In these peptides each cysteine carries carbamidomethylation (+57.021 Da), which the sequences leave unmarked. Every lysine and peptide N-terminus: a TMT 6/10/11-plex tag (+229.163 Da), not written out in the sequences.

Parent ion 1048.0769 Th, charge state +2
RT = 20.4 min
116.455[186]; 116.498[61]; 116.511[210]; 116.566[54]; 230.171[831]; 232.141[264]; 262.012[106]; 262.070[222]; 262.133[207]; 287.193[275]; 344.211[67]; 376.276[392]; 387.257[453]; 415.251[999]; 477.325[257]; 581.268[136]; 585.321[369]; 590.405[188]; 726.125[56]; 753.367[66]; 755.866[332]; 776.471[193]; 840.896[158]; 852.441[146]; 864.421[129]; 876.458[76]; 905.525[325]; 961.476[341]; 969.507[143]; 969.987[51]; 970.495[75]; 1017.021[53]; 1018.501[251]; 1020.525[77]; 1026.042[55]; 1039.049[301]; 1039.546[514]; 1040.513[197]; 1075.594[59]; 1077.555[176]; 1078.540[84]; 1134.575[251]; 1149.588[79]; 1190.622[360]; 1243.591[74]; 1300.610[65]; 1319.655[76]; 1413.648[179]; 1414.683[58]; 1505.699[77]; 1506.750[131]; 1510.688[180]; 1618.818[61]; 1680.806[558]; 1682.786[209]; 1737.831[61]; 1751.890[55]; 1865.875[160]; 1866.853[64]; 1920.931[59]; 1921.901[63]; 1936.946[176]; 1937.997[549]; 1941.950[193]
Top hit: NMNKEDEGEITK
Chance of being right: 0.99
Modified residues: only the fixed ones
Formula: C80[13C]12H154N19[15N]3O30S
Theoretical neutral mass: 2094.1236 Da
Protein match: Tenascin (TNC, P24821)
Protein positions: 748-759
Species: Homo sapiens
Precursor neutral mass: 2094.139 Da
Order taken from the database: M2-K4, G8-E9
Peak labels: 230.171 (whole tag); 1039.546 (precursor-NH3++); 376.276 (y1); 1190.622 (b6); 905.525 (y6); 1039.049 (precursor-H2O++); 477.325 (y2); 776.471 (y5); 590.405 (y3); 1149.588 (y8); 1020.525 (y7); 1319.655 (b7); 876.458 (y11++); 344.211 (b1); 753.367 (b9++); 1618.818 (b10); 1075.594 (b5); 1751.890 (y11)

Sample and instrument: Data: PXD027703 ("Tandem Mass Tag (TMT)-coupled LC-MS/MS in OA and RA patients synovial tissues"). The biological source of the sample is Homo sapiens. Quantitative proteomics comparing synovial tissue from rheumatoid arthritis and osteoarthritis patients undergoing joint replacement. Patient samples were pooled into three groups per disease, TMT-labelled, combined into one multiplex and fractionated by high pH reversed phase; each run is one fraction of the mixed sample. Sample conditions: run type: fraction series; material: synovial tissue; mixed groups: rheumatoid arthritis pools and osteoarthritis pools; extract: high pH reversed-phase peptide fraction. Digestion was done with trypsin. Instrument used: Q Exactive. Fragmentation used: HCD.